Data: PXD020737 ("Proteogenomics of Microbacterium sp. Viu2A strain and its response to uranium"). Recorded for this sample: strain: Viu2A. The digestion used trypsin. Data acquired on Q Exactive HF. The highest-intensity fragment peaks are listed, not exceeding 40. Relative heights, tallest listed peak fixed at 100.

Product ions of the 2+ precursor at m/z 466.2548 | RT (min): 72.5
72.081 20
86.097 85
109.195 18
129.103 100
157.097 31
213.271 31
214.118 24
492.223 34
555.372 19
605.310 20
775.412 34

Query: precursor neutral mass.
The neutral mass is 930.495 Da, from (m/z − 1.00728) × 2.

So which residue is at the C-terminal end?
The residue is arginine (R).

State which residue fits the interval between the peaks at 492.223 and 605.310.
The gap comes to 113.087. The residue that fits is leucine or isoleucine (L/I), residue mass 113.084.

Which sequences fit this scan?
GVGLLDMAR (99%)

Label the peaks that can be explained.
129.103 a2, 86.097 immonium L/I, 775.412 y7, 492.223 y4, 157.097 b2, 214.118 b3, 72.081 immonium V, 605.310 y5